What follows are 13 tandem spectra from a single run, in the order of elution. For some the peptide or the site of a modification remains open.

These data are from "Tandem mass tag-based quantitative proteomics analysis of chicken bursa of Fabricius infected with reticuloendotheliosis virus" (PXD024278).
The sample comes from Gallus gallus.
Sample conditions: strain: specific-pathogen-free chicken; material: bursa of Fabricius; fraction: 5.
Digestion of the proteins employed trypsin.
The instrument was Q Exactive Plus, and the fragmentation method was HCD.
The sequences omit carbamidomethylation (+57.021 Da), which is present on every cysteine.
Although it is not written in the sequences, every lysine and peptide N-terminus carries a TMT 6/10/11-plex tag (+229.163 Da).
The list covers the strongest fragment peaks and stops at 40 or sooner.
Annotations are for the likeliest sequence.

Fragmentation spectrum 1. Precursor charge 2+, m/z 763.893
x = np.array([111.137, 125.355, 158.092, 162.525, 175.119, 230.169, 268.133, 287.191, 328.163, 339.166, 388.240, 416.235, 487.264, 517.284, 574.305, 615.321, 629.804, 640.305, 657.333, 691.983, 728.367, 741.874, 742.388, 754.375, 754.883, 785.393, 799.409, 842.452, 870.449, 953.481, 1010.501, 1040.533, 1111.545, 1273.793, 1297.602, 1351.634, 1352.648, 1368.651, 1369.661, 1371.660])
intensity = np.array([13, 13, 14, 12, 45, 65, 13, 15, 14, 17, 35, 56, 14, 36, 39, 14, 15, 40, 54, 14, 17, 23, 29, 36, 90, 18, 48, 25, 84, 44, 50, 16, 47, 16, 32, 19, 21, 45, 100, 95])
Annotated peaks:
- y1+ +R, 175.119
- y5+, 487.264
- y7+ +P(+15.99)G, 657.333
- y8+ +A, 728.367
- y9+ +G, 785.393
- y11+ +PA, 953.481
- y12+ +G, 1010.501
- y13+ +T, 1111.545
- b1+ +G, 287.191
- b2+ +E, 416.235
- b3+ +T, 517.284
- b4+ +G, 574.305
- b6+ +PA, 742.388
- b7+ +G, 799.409
- b8+ +A, 870.449
- b10+ +P(+15.99)G, 1040.533
- b14+, 1352.648
- y1-NH3+, 158.092
- y7-NH3+, 640.305
- a2+, 388.240
- a8+, 842.452
- precursor-H2O++, 754.883
- internal-AP(+15.99)GP, 339.166
- tag ion, 230.169
First choice: GETGPAGAP(+15.99)GPAGSR
How sure: 75%
Also possible: other (25%)

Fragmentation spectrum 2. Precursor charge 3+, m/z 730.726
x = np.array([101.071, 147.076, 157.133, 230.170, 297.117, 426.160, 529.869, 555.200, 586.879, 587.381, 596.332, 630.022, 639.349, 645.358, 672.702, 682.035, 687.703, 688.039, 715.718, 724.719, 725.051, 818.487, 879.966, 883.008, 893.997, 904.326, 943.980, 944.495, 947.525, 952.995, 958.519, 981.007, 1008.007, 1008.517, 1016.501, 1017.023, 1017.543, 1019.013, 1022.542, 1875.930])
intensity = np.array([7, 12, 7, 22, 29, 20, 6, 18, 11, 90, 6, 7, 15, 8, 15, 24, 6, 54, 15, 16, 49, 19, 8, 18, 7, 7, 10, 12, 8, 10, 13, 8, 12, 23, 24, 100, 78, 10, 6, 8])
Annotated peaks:
- y1+ +Q, 147.076
- y3+ +E(+21.98)Q, 426.160
- y4+ +E, 555.200
- y7+ +YGE, 904.326
- b3++ +KKN, 529.869
- b4++ +D, 587.381
- b8++, 818.487
- b9++ +E, 883.008
- b10++ +E(+21.98), 958.519
- b11++ +Q, 1022.542
- precursor-H2O+++, 724.719
- precursor-NH3+++, 725.051
- Q immonium, 101.071
- tag ion, 230.170
First choice: KKNDIYGEEEQQ with a sodium ion in place of a proton (+21.982 Da); the site is not settled
How sure: 90%

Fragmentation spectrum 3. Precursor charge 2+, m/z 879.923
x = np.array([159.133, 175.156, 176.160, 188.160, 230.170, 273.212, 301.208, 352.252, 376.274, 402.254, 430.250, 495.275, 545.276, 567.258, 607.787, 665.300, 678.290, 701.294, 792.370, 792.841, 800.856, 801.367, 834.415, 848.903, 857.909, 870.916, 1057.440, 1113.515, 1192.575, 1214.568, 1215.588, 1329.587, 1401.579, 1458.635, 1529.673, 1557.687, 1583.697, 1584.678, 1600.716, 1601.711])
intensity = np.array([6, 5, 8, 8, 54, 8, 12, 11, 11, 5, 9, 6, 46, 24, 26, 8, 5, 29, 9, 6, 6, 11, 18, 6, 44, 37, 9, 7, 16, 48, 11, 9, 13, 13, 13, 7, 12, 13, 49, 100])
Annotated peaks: none made
First choice: no confident match

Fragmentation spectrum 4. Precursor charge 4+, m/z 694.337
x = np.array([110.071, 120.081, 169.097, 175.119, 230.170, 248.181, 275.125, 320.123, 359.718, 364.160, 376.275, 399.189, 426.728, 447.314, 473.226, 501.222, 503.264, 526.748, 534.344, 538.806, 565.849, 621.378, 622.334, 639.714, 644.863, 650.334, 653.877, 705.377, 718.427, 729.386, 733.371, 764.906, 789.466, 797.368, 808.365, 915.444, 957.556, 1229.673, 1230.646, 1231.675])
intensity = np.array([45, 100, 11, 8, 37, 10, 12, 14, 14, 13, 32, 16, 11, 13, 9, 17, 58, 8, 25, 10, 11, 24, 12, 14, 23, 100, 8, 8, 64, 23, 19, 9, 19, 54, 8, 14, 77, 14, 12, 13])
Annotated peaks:
- y1+ +K, 376.275
- y2+ +A, 447.314
- y3+ +S, 534.344
- y4+ +S, 621.378
- y5+ +P, 718.427
- y5++, 359.718
- y6+ +A, 789.466
- y8+ +PA, 957.556
- y10+ +HH, 1231.675
- y12++ +PE, 729.386
- y13++ +A, 764.906
- y16++ +GDE, 915.444
- b3+ +GSE, 503.264
- b4+ +F, 650.334
- b5+ +M(+15.99), 797.368
- y9-H2O++, 538.806
- b5-CH4SO+, 733.371
- internal-AP, 169.097
- internal-HH, 275.125
- internal-FGD, 320.123
- internal-PEH, 364.160
- internal-PEHH, 501.222
- H immonium, 110.071
- F immonium, 120.081
- tag ion, 230.170
First choice: GSEFM(+15.99)FGDEAPEHHPAAPSSAK picked at isotope +1
How sure: 99%
PTMs: oxidation on M5 | Monoisotopic mass: 2772.3219 Da | Protein match: RRP12-like protein (RRP12, Q5ZKD5) | Stretches of unproven order: G1-E3, G7-E9, P11-E12, P15-A16

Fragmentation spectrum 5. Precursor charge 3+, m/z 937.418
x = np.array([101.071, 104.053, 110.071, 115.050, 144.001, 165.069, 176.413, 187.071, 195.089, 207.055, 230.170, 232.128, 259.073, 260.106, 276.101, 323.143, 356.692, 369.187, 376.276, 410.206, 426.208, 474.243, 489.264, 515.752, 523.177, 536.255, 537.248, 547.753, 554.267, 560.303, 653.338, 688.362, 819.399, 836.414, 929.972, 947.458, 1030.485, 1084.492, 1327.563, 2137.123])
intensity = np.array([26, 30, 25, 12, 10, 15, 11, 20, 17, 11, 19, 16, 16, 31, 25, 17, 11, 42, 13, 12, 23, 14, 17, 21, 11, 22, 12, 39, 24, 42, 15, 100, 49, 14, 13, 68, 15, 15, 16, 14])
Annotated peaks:
- y2+ +NV, 232.128
- y3+ +H, 369.187
- y4+ +G, 426.208
- y5+ +Q, 554.267
- y6+ +V, 653.338
- y11+, 1084.492
- y14+ +GGE, 1327.563
- b2+ +MQ, 489.264
- b3+ +A, 560.303
- b4+ +Q, 688.362
- b5+ +M, 819.399
- b6+ +Q, 947.458
- y5-NH3+, 537.248
- internal-GG, 115.050
- internal-GE, 187.071
- internal-GH, 195.089
- internal-QM, 260.106
- internal-QM(+15.99), 276.101
- internal-QGH, 323.143
- Q immonium, 101.071
- M immonium, 104.053
- H immonium, 110.071
- tag ion, 230.170
First choice: MQAQMQM(+15.99)QMQGGEGESSAVQGHNV picked at isotope +2
How sure: 85%
Also possible: MQAQMQMQM(+15.99)QGGEGESSAVQGHNV picked at isotope +2 (15%)
Positional isomers that this scan does not fully resolve.
PTMs: oxidation on M7 | Monoisotopic mass: 2807.2298 Da | Protein match: Septin-7 (SEPTIN2, A0A8V0ZUU5) | Stretches of unproven order: M1-Q2, M7-Q10, G11-E13, G14-A18, N23-V24

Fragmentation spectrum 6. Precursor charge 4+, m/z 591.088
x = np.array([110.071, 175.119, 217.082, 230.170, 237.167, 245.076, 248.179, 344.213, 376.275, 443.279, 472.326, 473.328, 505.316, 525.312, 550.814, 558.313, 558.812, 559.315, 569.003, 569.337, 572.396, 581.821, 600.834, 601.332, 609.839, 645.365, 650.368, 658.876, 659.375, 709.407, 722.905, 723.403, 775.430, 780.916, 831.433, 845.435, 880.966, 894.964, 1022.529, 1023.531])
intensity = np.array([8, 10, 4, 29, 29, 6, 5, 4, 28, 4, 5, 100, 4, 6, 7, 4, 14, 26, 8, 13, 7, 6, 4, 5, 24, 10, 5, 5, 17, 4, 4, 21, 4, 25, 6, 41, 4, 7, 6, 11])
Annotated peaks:
- y1+ +K, 376.275
- y2+ +P, 473.328
- y2++, 237.167
- y3+ +V, 572.396
- b1+ +N, 344.213
- b2+ +V, 443.279
- b6++, 559.315
- b7++ +T, 609.839
- b8++ +V, 659.375
- b9++ +Q, 723.403
- b10++ +N(+0.98), 780.916
- b11++ +E, 845.435
- b12++ +V, 894.964
- b7-H2O++, 600.834
- b8-H2O++, 650.368
- internal-DT, 217.082
- internal-N(+0.98)E, 245.076
- tag ion, 230.170
- b7-H2O++ iso1, 601.332
First choice: NVSDKDTVQN(+0.98)EVVPK picked at isotope +1
How sure: 85%
Also possible: other (15%)
PTMs: deamidation on N10 | Monoisotopic mass: 2359.3203 Da | Stretches of unproven order: S3-D6

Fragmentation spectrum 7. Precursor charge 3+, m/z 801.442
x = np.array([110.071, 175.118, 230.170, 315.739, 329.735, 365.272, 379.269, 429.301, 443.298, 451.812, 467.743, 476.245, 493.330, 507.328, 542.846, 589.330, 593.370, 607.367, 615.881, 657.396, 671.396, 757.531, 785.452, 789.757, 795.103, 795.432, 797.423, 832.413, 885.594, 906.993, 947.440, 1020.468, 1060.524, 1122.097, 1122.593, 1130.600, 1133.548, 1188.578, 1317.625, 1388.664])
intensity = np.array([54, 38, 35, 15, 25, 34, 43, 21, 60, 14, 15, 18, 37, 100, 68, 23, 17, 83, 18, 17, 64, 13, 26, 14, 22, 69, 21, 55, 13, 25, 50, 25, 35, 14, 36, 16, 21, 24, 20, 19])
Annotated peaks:
- y1+ +R, 175.118
- y4+ +ATE, 476.245
- y5+ +L, 589.330
- y7+ +NE, 832.413
- y8+ +N(+0.98), 947.440
- y9+ +L, 1060.524
- y10+ +Q, 1188.578
- y11+ +E, 1317.625
- y12+ +A, 1388.664
- b2++ +KA, 329.735
- b3+ +V, 757.531
- b3++, 379.269
- b4+ +Q, 885.594
- b4++, 443.298
- b5++ +Q, 507.328
- b6++ +A, 542.846
- b7++ +E, 607.367
- b8++ +Q, 671.396
- b10++ +LN(+0.98), 785.452
- b12++ +NE, 906.993
- precursor-H2O+++, 795.103
- precursor-NH3+++, 795.432
- tag ion, 230.170
First choice: KAVQQAEQLN(+0.98)NELATER picked at isotope +1
How sure: 90%
PTMs: deamidation on N10 | Monoisotopic mass: 2400.3014 Da | Protein match: Myosin-11 (MYH11, P10587) | Stretches of unproven order: K1-A2, N11-E12, A14-E16

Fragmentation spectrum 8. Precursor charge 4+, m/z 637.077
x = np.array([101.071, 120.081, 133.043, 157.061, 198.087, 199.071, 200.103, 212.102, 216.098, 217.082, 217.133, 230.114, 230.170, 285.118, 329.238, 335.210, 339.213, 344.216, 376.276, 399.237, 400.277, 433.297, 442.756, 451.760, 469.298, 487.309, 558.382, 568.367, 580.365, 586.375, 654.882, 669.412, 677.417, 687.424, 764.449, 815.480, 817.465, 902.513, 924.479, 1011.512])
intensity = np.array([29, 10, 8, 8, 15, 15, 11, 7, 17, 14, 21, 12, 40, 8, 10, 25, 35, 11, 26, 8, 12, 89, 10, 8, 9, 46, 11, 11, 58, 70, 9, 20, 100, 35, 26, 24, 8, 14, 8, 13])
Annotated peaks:
- y1+ +K, 376.276
- y2+ +G, 433.297
- y3+ +F, 580.365
- y4+ +P, 677.417
- y4++, 339.213
- y5+ +S, 764.449
- y6+ +C, 924.479
- y7+ +S, 1011.512
- b1+ +V, 329.238
- b2+ +A, 400.277
- b3+ +S, 487.309
- b4+ +V, 586.375
- b5+ +T, 687.424
- b6+ +Q, 815.480
- b7+ +S, 902.513
- b3-H2O+, 469.298
- b4-H2O+, 568.367
- b5-H2O+, 669.412
- a4+, 558.382
- internal-QS-H2O, 198.087
- internal-SE-H2O, 199.071
- internal-AQ, 200.103
- internal-TQ-H2O, 212.102
- internal-QS, 216.098
- internal-SE, 217.082
- internal-TQ, 230.114
- Q immonium, 101.071
- F immonium, 120.081
- C(cam) immonium, 133.043
- tag ion, 230.170
First choice: VASVTQSSQSEAQSCSPFGK picked at isotope +2
How sure: 99%
PTMs: only the fixed ones | Monoisotopic mass: 2542.2739 Da | Protein match: 55 kDa erythrocyte membrane protein (MPP1, Q5ZJ00) | Stretches of unproven order: S8-Q13

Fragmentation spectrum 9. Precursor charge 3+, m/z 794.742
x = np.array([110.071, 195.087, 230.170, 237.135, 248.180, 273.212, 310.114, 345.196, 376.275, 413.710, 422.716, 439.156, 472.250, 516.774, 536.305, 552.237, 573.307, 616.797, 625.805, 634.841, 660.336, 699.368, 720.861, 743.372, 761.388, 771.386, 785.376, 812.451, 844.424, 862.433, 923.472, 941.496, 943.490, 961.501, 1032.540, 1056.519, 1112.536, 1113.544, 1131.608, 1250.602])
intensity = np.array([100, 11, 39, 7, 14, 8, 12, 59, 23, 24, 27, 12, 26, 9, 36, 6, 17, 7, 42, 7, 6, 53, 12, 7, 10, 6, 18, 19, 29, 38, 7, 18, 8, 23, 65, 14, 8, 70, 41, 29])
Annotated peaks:
- y1+ +K, 376.275
- y2+ +C, 536.305
- y3+ +Y, 699.368
- y4+ +I, 812.451
- y5+ +E, 941.496
- y6+ +D, 1056.519
- y7+ +G, 1113.544
- y8+ +H, 1250.602
- y8++, 625.805
- b1+ +N(+0.98), 345.196
- b3+ +LD, 573.307
- b4+ +S, 660.336
- b5+ +T, 761.388
- b6+ +T, 862.433
- b7+ +V, 961.501
- b8+ +A, 1032.540
- b9+ +V, 1131.608
- b10++ +H, 634.841
- b12++ +GD, 720.861
- b13++ +E, 785.376
- y8-H2O++, 616.797
- b5-H2O+, 743.372
- b6-H2O+, 844.424
- b7-H2O+, 943.490
- internal-HG, 195.087
- internal-VH, 237.135
- internal-HGD, 310.114
- internal-HGDE, 439.156
- H immonium, 110.071
- tag ion, 230.170
First choice: N(+0.98)LDSTTVAVHGDEIYCK picked at isotope +1
How sure: 90%
PTMs: deamidation on N1 | Monoisotopic mass: 2380.1986 Da | Protein match: Cysteine and glycine-rich protein 1 (CSRP1, P67966) | Stretches of unproven order: L2-D3

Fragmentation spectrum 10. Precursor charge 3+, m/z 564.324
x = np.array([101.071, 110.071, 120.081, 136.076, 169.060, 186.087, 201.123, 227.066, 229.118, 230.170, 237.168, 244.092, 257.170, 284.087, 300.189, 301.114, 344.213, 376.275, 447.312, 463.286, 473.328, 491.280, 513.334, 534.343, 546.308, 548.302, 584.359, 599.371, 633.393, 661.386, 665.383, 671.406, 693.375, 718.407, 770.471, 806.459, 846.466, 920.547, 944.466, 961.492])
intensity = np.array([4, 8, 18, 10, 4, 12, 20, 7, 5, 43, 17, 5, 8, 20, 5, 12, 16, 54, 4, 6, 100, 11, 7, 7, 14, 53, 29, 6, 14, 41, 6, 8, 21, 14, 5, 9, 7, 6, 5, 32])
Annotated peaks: none made
First choice: none found

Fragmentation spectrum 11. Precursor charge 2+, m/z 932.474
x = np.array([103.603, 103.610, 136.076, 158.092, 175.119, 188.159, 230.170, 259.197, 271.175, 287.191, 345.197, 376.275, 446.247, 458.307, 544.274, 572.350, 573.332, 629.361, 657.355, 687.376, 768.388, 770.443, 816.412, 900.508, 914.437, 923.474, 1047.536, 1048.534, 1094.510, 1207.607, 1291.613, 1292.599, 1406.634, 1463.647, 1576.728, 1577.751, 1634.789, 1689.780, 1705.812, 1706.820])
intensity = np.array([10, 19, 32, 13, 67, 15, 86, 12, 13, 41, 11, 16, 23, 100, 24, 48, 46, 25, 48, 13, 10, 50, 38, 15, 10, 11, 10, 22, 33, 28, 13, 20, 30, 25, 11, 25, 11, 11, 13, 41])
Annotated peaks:
- y1+ +R, 175.119
- y4+ +GII, 458.307
- y5+ +N, 572.350
- y6+ +D, 687.376
- y7+ +E, 816.412
- y9+ +YN(+0.98), 1094.510
- y10+ +I, 1207.607
- y13+ +PCI, 1577.751
- b1+ +G, 287.191
- b3+ +PC, 544.274
- b4+ +I, 657.355
- b5+ +I, 770.443
- b7+ +YN(+0.98), 1048.534
- b9+ +ED, 1292.599
- b10+ +N, 1406.634
- b11+ +G, 1463.647
- b12+ +I, 1576.728
- y1-NH3+, 158.092
- y2-NH3+, 271.175
- a1+, 259.197
- a4+, 629.361
- precursor-H2O++, 923.474
- Y immonium, 136.076
- tag ion, 230.170
First choice: GPCIIYN(+0.98)EDNGIIR
How sure: 95%
PTMs: deamidation on N7 | Monoisotopic mass: 1862.9399 Da | Stretches of unproven order: P2-C3, Y6-N7

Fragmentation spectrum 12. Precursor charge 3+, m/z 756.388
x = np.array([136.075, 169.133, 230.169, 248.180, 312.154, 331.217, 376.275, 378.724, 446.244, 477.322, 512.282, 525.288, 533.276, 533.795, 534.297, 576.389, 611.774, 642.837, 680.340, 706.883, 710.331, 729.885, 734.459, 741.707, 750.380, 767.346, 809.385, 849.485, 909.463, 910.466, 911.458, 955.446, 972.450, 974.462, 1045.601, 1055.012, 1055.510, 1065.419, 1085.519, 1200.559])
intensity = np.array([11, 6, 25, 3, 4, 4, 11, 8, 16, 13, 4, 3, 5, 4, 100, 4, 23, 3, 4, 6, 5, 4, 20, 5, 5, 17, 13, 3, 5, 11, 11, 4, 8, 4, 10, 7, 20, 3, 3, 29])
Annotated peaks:
- y1+ +K, 376.275
- y2+ +T, 477.322
- y3+ +V, 576.389
- y5+ +GT, 734.459
- y6+ +D, 849.485
- y8+ +PV, 1045.601
- y11++ +YID(+21.98), 729.885
- y14++ +SFE, 911.458
- b1+ +T, 331.217
- b2+ +D, 446.244
- b3+ +S, 533.276
- b4+ +F, 680.340
- b5+ +E, 809.385
- b6+ +Y, 972.450
- precursor-H2O+++, 750.380
- internal-PVD, 312.154
- Y immonium, 136.075
- tag ion, 230.169
First choice: TDSFEYIDPVDGTVTK plus a sodium ion in place of a proton (+21.982 Da), site not determined
How sure: 90%
Protein match: Phosphoglucomutase 5 (PGM5, A0A8V0YJR4)

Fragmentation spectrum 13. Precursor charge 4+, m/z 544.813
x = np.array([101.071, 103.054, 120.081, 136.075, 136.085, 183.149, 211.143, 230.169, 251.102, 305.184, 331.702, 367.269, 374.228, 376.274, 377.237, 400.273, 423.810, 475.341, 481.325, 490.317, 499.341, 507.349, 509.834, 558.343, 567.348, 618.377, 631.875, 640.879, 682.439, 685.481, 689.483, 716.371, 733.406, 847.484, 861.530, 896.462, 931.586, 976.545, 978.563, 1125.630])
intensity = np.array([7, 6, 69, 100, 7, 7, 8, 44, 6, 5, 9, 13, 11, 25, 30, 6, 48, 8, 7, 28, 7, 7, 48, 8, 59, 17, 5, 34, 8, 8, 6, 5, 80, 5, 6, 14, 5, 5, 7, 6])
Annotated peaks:
- y1+ +K, 376.274
- y2++ +K, 367.269
- y3++ +L, 423.810
- y4++ +N(+0.98), 481.325
- y5++ +G, 509.834
- y6++ +D, 567.348
- y7++ +F, 640.879
- b1+ +F, 377.237
- b2+ +L, 490.317
- b3+ +Q, 618.377
- b4+ +D, 733.406
- b5+ +Y, 896.462
- y6-H2O++, 558.343
- y7-H2O++, 631.875
- Q immonium, 101.071
- F immonium, 120.081
- Y immonium, 136.075
- tag ion, 230.169
First choice: FLQDYFDGN(+0.98)LKK
How sure: 99%
PTMs: deamidation on N9 | Monoisotopic mass: 2175.2184 Da | Protein match: Protein disulfide-isomerase A3 (PDIA3, Q8JG64) | Stretches of unproven order: none